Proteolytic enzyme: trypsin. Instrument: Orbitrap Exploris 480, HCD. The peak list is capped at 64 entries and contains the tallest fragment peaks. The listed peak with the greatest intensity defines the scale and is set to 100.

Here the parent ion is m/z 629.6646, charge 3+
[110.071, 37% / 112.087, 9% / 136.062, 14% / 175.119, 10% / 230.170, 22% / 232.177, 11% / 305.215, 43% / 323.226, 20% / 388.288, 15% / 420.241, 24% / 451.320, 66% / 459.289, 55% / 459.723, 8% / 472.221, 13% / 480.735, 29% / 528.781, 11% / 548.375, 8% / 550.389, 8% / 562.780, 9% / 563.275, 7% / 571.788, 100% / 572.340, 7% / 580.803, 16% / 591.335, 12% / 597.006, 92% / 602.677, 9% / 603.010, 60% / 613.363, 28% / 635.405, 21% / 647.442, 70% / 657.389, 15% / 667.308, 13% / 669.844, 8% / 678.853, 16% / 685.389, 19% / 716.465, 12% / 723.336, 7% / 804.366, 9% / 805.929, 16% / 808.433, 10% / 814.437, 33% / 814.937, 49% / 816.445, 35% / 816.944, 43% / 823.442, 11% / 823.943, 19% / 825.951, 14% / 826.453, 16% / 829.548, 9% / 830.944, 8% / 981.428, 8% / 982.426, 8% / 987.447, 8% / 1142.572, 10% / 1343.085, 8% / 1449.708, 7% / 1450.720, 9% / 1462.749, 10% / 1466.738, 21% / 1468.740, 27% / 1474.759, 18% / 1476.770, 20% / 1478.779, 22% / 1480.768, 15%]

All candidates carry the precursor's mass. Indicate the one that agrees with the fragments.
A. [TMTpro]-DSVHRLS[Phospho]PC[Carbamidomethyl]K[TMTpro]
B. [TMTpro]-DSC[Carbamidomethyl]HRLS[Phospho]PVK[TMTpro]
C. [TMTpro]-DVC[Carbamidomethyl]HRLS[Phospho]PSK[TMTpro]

Candidate B.

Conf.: very high, 99%
Fragment matches: 571.788 b7-98^2, 597.006 prec-98^3, 647.442 y3, 451.320 y1, 305.215 whole tag, 110.071 immonium H, 814.437 y4, 480.735 b5^2, 420.241 b1, 685.389 y9-98^2, 472.221 b5-17^2, 667.308 b3, 716.465 y4-98, 1142.572 b7-98, 829.548 y5-98, 1450.720 y9-17, 804.366 b4, 112.087 immonium R-17, 669.844 b9-98^2, 550.389 y2